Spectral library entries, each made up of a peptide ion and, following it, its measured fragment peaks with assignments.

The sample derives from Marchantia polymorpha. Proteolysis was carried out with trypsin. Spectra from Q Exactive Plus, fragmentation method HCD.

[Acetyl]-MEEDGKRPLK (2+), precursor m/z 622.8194
(100.37,5.5) | (101.07,6.9) | (101.11,6.6) immonium K
(102.06,67.6) immonium E | (104.05,30.7) immonium M | (104.06,6.6)
(108.33,5.7) | (110.07,27.7) | (110.44,6.2)
(120.08,9.3) | (129.10,85.2) y1-18 | (130.09,28.3) y1-17
(136.08,7.7) | (140.96,6.0) | (141.31,6.6)
(146.06,74.0) a1 | (147.11,47.9) y1 | (159.34,7.2)
(165.21,6.1) | (171.00,7.4) | (174.06,100.0) b1
(175.12,48.1) | (183.15,8.8) | (186.09,15.5)
(201.12,7.9) | (210.85,6.7) | (210.99,6.5)
(211.33,7.1) | (218.15,6.5) | (231.10,7.0) EE-28 internal
(238.99,6.0) | (241.08,15.6) EE-18 internal | (244.17,8.8)
(259.09,20.8) EE internal | (266.60,6.8) | (272.17,6.8)
(303.10,45.6) b2 | (340.73,9.0) | (349.15,8.4)
(349.74,42.4) y6^2+ | (356.11,17.8) EED-18 internal | (357.25,34.3) y3
(362.20,7.3) | (370.69,21.8) | (374.12,8.6) EED internal
(407.25,12.8) y7^2+ | (432.14,6.6) b3 | (444.70,7.7) b7^2+
(462.77,23.1) y8-18^2+ | (463.24,9.1) | (471.77,39.5) y8^2+
(472.27,6.5) | (473.81,6.7) | (513.35,27.4) y4
(517.26,8.6) | (518.28,13.9) | (518.78,9.7)
(527.29,56.0) y9-18^2+ | (529.30,8.9) | (535.77,12.7)
(536.29,63.7) y9^2+ | (539.26,8.6) | (541.30,12.3)
(549.76,11.4) b9^2+ | (558.33,18.5) | (558.77,55.0)
(564.75,7.8) | (570.37,8.5) | (601.81,12.7)
(604.33,7.2) | (605.30,24.3) | (613.81,95.9) p-18^2+
(614.81,11.3) | (643.32,11.2) | (685.40,15.1)
(698.46,84.1) y6 | (740.37,20.1) | (813.49,67.8) y7
(814.48,12.0) | (854.50,7.7) | (888.39,31.3) b7
(924.52,13.0) y8-18 | (925.49,12.9) | (942.54,42.2) y8
(943.51,18.3) | (984.13,7.4) | (1053.57,18.9) y9-18
(1067.80,7.8) | (1071.57,46.7) y9 | (1098.52,8.8) b9
(1116.53,12.5)
Match confidence: 99%

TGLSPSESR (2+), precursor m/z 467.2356
(100.08,2.0) | (101.07,3.5) | (102.06,4.2) immonium E
(110.07,1.5) | (112.09,1.8) immonium R-17 | (113.07,1.4)
(115.09,2.6) | (116.07,1.8) | (120.08,2.8)
(122.08,2.0) | (129.10,14.6) | (130.09,6.8)
(131.08,9.5) a2 | (136.08,7.3) | (141.07,1.8) b2-18
(143.08,2.9) | (143.12,5.2) GL-28 internal | (147.11,9.4)
(157.10,3.3) SP-28 internal | (158.09,2.5) y1-17 | (159.08,35.1) b2
(161.09,2.6) | (169.10,2.2) | (171.08,3.2)
(171.11,4.5) GL internal | (173.09,1.4) | (173.13,7.7) LS-28 internal
(175.12,14.2) y1 | (181.10,2.3) | (183.11,3.1) LS-18 internal
(185.09,3.6) SP internal | (186.09,1.5) | (187.07,1.5)
(187.11,4.8) | (187.14,1.8) | (189.09,2.8) SE-28 internal
(193.10,4.7) | (195.08,1.6) | (200.14,1.5)
(201.09,2.2) | (201.12,15.1) LS internal | (204.13,2.2)
(208.11,4.2) | (209.09,2.7) | (215.10,2.0)
(215.14,2.9) | (216.10,2.0) | (217.08,1.5) SE internal
(218.15,6.3) | (227.14,5.0) | (228.10,2.5)
(231.10,3.1) | (240.13,2.3) GLS-18 internal | (244.17,3.7) a3
(246.15,1.9) | (254.15,3.5) b3-18 | (258.14,6.7) GLS internal
(262.15,14.2) y2 | (272.16,19.5) b3 | (286.15,1.4)
(288.14,33.2) y5^2+ | (296.16,1.5) | (314.17,1.9)
(322.65,7.3) y6-18^2+ | (331.20,1.9) a4 | (331.66,9.7) y6^2+
(341.18,9.1) b4-18 | (359.19,10.1) b4 | (379.19,2.9) y7-18^2+
(391.19,2.9) y3 | (401.17,1.8) SPSE internal | (407.70,2.0) y8-18^2+
(449.22,3.7) | (458.23,6.4) p-18^2+ | (478.22,9.3) y4
(515.25,1.5) | (550.23,2.6) | (557.27,3.0) y5-18
(558.25,3.5) y5-17 | (575.28,100.0) y5 | (586.26,1.9)
(600.31,1.9) | (602.32,2.1) | (632.30,2.4)
(638.31,1.6) | (644.30,3.1) y6-18 | (645.28,2.3) y6-17
(662.31,79.6) y6 | (672.29,1.5) | (673.35,2.4)
(687.31,1.9) | (692.34,1.5) | (713.29,2.0)
(715.30,4.3) | (718.46,1.9) | (725.35,2.9)
(745.39,1.4) | (757.38,1.6) y7-18 | (775.40,13.5) y7
(832.41,9.5) y8
Match confidence: 99%